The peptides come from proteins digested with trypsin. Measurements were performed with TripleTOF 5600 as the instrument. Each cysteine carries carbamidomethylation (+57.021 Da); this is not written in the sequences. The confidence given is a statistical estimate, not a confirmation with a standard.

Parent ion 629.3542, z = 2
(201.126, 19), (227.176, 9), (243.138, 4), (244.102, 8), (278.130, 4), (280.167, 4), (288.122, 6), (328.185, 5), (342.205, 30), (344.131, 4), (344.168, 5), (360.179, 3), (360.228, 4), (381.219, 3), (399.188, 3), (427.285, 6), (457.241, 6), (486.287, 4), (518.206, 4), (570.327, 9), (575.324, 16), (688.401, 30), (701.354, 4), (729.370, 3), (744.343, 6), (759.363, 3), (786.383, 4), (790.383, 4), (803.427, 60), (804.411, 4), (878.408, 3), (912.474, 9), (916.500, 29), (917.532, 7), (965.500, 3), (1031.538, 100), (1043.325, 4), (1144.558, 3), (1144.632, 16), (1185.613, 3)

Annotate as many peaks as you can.
internal IS at 201.126, b_2 at 227.176, internal SEA at 288.122, b_3 at 342.205, y_5 at 575.324, y_6 at 688.401, y_7 at 803.427, y_8 at 916.500, y_9 at 1031.538, y_10 at 1144.632

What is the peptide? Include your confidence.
{"ILDIDISEALR": "confident, 99%"}